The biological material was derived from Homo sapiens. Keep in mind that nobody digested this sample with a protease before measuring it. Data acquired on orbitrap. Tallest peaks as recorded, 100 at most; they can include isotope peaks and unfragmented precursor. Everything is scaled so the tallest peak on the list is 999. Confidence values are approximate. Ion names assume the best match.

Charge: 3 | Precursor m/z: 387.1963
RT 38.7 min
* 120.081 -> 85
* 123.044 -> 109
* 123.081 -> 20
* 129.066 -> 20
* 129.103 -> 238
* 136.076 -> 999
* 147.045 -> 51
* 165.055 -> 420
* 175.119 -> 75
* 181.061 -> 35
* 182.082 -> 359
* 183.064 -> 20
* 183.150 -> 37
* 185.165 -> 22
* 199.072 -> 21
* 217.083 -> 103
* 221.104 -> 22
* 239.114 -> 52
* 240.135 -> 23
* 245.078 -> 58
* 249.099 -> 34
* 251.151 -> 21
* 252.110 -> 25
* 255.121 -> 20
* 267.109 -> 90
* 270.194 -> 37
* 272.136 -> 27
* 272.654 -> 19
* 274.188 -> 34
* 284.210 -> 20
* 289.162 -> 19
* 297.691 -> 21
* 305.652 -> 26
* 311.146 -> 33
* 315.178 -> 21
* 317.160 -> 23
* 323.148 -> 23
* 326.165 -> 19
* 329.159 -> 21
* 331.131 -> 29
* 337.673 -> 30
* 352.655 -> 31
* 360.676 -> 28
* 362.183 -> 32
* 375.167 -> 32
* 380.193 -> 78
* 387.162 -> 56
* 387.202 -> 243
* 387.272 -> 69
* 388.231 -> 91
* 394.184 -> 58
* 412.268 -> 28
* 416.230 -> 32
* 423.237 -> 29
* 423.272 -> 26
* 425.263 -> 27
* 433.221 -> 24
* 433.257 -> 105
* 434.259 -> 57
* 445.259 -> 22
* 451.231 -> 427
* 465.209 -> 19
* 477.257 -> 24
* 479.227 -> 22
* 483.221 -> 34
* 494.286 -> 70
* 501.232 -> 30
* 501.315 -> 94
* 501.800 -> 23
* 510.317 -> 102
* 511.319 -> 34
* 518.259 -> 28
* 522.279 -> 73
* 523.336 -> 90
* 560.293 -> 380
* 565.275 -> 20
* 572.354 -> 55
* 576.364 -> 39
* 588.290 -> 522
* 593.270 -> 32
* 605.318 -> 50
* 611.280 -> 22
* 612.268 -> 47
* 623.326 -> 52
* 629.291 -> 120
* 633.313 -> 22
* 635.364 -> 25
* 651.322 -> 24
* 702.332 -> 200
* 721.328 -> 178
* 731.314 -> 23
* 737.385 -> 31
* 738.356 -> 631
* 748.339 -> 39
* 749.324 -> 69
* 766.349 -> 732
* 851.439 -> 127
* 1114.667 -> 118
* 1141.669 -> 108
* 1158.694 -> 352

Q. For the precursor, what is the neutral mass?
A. (m/z − 1.00728) × 3 = 1158.567 Da.

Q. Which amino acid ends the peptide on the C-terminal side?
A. Tyrosine, Y.

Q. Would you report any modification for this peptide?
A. Modifications to report: none.

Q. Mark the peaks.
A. y(1)+ = 182.08, b(2)+ = 245.08, b(4)+ = 501.23, b(5)+ = 629.29, b(6)+ = 766.35, b(4)-H2O+ = 483.22, b(5)-H2O+ = 611.28, b(5)-NH3+ = 612.27, b(6)-H2O+ = 748.34, b(6)-NH3+ = 749.32, b(6)-NH3++ = 375.17, a(2)+ = 217.08, a(6)+ = 738.36, int QQH = 394.18, int KQQH = 522.28, imm(Y) = 136.08

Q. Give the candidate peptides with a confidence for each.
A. DEKQQHIVY
Match confidence: 99%
Runners-up: n/a

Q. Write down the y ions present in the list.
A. y1.

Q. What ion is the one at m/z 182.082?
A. The ion observed at m/z 182.082 is y(1)+. It represents the last residue (Y), charge 1+.